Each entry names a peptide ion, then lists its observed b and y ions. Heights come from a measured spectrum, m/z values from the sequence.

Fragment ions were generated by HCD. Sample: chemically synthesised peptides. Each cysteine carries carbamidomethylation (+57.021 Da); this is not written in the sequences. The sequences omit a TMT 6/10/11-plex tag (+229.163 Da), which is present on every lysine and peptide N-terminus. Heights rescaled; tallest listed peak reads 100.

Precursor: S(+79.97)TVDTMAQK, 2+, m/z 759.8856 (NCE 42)
376.276	100	y1
397.169	14	b1
504.334	46	y2
575.371	58	y3
706.412	23	y4
807.460	61	y5
922.487	26	y6
1021.555	9	y7

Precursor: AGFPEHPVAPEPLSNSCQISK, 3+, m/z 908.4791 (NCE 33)
301.207	3	b1
358.229	3	b2
376.276	14	y1
434.729	100	b6 2+
463.308	39	y2
483.256	24	b7 2+
505.297	25	b3
532.790	58	b8 2+
533.282	26	y7 2+
568.309	70	b9 2+
576.392	19	y3
602.350	1	b4
616.835	1	b10 2+
681.356	28	b11 2+
681.866	49	y10 2+
704.450	10	y4
729.883	4	b12 2+
731.393	45	b5
786.425	8	b13 2+
794.914	17	y12 2+
829.941	3	b14 2+
830.432	9	y13 2+
864.481	11	y5
868.451	53	b6
886.962	3	b15 2+
928.493	8	y15 2+
930.478	2	b16 2+
951.513	12	y6
965.504	2	b7
997.022	1	y16 2+
1010.493	1	b17 2+
1064.573	11	b8
1065.556	13	y7
1074.523	2	b18 2+
1131.065	1	b19 2+
1135.610	16	b9
1152.588	14	y8
1265.672	2	y9
1361.705	5	b11
1362.725	19	y10
1491.767	2	y11
1571.842	2	b13
1588.820	13	y12
1659.857	4	y13

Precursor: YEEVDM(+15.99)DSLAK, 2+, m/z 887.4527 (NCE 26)
376.276	50	y1
393.234	22	b1
447.313	33	y2
522.276	34	b2
647.429	100	y4
651.319	28	b3
750.387	35	b4
865.414	97	b5
909.491	54	y6
1024.518	20	y7
1127.476	47	b7
1252.629	16	y9
1327.593	20	b9
1398.630	18	b10

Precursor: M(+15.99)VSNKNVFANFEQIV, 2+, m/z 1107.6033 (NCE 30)
118.086	2	y1
231.170	3	y2
359.229	4	y3
377.206	7	b1
476.274	5	b2
563.306	2	b3
624.363	12	b7 2+
697.897	16	b8 2+
733.416	17	b9 2+
790.437	29	b10 2+
863.971	25	b11 2+
919.504	2	y14 2+
928.492	55	b12 2+
992.522	100	b13 2+
1034.607	3	b5
1049.064	42	b14 2+
1148.650	3	b6
1247.718	5	b7
1394.787	4	b8
1465.824	3	b9
1579.867	2	b10
1738.932	2	y13

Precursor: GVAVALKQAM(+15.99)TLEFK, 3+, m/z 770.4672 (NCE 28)
287.192	7	b1
376.276	64	y1
386.260	27	b2
457.297	15	b3
523.344	55	y2
549.376	55	b7 2+
556.366	26	b4
613.405	64	b8 2+
627.403	13	b5
648.924	61	b9 2+
652.387	29	y3
722.442	32	b10 2+
740.487	31	b6
765.471	100	y4
772.965	23	b11 2+
785.457	16	y9 2+
829.507	21	b12 2+
841.999	14	y10 2+
866.518	15	y5
877.518	23	y11 2+
894.029	30	b13 2+
927.052	11	y12 2+
962.571	16	y13 2+
967.563	7	b14 2+
1012.105	5	y14 2+
1013.554	7	y6
1084.591	17	y7